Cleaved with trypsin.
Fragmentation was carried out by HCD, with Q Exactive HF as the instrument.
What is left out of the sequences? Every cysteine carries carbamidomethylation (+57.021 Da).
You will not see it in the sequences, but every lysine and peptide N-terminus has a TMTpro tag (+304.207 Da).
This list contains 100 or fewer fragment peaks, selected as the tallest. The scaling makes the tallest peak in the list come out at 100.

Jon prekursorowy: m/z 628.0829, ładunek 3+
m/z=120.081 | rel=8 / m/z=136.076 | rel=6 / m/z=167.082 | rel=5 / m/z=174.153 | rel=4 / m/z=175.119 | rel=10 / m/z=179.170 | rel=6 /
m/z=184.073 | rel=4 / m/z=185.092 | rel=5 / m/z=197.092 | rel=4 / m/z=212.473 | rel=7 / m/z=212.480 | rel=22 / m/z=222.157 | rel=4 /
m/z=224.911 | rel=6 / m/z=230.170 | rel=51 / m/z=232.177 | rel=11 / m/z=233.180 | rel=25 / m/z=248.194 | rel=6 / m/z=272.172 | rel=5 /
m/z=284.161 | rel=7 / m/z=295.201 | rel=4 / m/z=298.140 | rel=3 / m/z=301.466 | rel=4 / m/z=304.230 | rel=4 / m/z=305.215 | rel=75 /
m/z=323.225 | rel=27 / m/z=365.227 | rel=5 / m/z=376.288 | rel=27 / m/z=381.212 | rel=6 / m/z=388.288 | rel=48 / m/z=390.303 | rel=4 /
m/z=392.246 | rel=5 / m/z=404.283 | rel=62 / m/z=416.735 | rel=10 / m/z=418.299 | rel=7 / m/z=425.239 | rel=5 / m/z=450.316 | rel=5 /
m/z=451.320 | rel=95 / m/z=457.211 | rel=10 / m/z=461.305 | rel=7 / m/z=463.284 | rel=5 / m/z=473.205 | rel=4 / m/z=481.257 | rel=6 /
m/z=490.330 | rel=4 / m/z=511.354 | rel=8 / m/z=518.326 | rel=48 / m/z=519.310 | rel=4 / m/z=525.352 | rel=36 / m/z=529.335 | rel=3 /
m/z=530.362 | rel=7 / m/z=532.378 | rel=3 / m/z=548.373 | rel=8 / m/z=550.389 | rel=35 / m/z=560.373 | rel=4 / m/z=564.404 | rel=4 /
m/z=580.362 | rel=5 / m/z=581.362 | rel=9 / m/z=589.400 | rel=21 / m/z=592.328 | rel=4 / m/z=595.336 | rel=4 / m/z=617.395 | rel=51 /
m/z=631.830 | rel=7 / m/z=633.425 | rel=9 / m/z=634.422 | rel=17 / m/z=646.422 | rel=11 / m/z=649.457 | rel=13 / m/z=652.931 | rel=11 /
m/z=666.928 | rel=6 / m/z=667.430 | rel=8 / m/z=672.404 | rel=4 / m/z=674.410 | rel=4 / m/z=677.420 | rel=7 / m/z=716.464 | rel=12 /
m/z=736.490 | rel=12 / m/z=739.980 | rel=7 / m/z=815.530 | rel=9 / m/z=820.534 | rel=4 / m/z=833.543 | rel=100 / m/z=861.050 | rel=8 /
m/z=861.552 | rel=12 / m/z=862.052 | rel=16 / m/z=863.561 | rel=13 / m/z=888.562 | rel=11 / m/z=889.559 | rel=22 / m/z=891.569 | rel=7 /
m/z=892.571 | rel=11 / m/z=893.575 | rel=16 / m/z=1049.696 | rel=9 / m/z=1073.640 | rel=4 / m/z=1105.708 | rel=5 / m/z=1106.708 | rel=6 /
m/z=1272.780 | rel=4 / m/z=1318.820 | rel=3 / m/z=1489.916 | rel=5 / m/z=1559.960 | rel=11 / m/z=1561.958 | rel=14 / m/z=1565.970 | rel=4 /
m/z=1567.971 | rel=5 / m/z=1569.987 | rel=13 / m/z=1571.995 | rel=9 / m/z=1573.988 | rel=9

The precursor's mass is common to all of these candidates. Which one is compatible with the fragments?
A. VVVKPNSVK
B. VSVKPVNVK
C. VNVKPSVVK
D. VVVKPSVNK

C
Totals of matched b and y ions: 6 for A, 7 for B, 14 for C and 4 for D.

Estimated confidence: near certain
Peak labels: [(451.320, "y1"), (550.389, "y2"), (649.457, "y3"), (736.490, "y4"), (833.543, "y5"), (633.425, "y6++"), (739.980, "y8++"), (404.283, "b1"), (518.326, "b2"), (617.395, "b3"), (1049.696, "b4"), (525.352, "b4++"), (666.928, "b7++"), (716.464, "b8++"), (532.378, "y2-H2O"), (815.530, "y5-H2O"), (376.288, "a1"), (490.330, "a2"), (589.400, "a3"), (167.082, "PS-H2O internal"), (185.092, "PS internal"), (284.161, "PSV internal"), (530.362, "KP internal"), (646.422, "NVK internal"), (305.215, "cleaved tag"), (667.430, "b7++ isotope")]